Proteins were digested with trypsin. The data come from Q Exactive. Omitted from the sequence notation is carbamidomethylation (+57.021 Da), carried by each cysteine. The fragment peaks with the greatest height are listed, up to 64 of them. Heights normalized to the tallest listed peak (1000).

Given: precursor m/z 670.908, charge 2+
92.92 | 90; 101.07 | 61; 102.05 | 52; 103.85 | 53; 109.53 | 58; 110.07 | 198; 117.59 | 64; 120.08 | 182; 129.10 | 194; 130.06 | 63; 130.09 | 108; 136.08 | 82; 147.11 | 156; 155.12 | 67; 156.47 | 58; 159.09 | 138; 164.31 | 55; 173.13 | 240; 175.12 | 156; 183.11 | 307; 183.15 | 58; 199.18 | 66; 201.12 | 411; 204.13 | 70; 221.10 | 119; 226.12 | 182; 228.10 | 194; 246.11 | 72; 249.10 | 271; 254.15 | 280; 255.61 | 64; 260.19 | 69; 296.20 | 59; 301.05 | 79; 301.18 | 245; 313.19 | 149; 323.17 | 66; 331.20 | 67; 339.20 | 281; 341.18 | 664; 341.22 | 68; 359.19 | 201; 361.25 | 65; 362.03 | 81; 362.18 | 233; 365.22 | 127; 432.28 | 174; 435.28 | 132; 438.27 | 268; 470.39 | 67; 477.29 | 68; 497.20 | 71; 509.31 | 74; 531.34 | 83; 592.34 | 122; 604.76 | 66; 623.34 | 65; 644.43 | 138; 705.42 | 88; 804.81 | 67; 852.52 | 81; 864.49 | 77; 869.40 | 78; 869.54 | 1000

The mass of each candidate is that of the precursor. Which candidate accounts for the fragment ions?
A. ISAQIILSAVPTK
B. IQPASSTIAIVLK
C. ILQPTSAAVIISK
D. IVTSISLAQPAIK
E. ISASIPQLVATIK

(E)
Matched b and y ion counts: 2 for A, 3 for B, 1 for C, 2 for D and 10 for E.

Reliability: 99%
Peak identities: y1 at 147.11; y2 at 260.19; y3 at 361.25; y4 at 432.28; y5 at 531.34; y6 at 644.43; y8 at 869.54; y8(2+) at 435.28; b2 at 201.12; b4 at 359.19; y1-H2O at 129.10; y1-NH3 at 130.09; y8-NH3 at 852.52; b2-H2O at 183.11; b3-H2O at 254.15; b4-H2O at 341.18; a2 at 173.13; a4 at 331.20; PQ internal at 226.12; SAS-H2O internal at 228.10; SAS internal at 246.11; IPQ internal at 339.20; QLV internal at 341.22; PQLV internal at 438.27; PQLVA internal at 509.31; Imm-Q at 101.07